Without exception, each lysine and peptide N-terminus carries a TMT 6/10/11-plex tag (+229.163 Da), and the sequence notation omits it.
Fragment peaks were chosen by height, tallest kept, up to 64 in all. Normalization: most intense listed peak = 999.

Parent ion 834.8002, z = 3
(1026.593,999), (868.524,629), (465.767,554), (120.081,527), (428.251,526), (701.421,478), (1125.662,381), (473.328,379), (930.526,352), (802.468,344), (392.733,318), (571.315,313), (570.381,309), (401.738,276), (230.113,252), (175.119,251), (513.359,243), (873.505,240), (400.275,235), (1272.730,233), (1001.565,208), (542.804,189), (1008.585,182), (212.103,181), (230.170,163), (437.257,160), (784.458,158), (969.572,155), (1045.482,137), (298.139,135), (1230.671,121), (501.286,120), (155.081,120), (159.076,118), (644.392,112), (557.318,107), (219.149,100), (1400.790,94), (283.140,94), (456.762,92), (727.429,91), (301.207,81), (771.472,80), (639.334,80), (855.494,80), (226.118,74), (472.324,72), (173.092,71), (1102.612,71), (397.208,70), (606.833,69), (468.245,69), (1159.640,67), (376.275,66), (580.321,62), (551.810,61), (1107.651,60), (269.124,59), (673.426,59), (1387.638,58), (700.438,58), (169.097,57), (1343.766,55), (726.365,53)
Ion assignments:
m/z 120.081: imm. F
m/z 155.081: internal-TA-H2O
m/z 159.076: internal-TG
m/z 169.097: internal-PA
m/z 173.092: internal-TA
m/z 175.119: y1
m/z 212.103: internal-TAG-H2O
m/z 230.113: internal-TAG
m/z 230.170: tag ion
m/z 298.139: internal-PAE
m/z 301.207: b1
m/z 397.208: internal-PAEV
m/z 400.275: b2
m/z 468.245: internal-PAEVA
m/z 472.324: y4
m/z 513.359: b3
m/z 570.381: b4
m/z 673.426: a5
m/z 700.438: y6
m/z 701.421: b5
m/z 771.472: y7
m/z 784.458: b6-H2O
m/z 802.468: b6
m/z 855.494: b7-H2O
m/z 868.524: y8
m/z 873.505: b7
m/z 930.526: b8
m/z 969.572: y9
m/z 1001.565: b9
m/z 1008.585: y10-H2O
m/z 1026.593: y10
m/z 1102.612: b10
m/z 1107.651: y11-H2O
m/z 1125.662: y11
m/z 1159.640: b11
m/z 1230.671: b12
m/z 1272.730: y12
m/z 1343.766: y13
m/z 1400.790: y14
Candidate: AVIGMTAGATGAFVGTPAEVALIR
Match probability: 0.99
Mods: only the fixed ones; Formula: C109[13C]4H189N28[15N]O32S; Calculated mass: 2501.3879 Da; Mass error: -3.6 ppm; Explained intensity: 66%; Bonds covered: 20 of 23; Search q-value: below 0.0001; Protein's organism: Equus caballus; Residues the ladder does not order: E19-V20, A21-I23

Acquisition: Species: Equus caballus. Protease used: trypsin. Run on Q Exactive HF.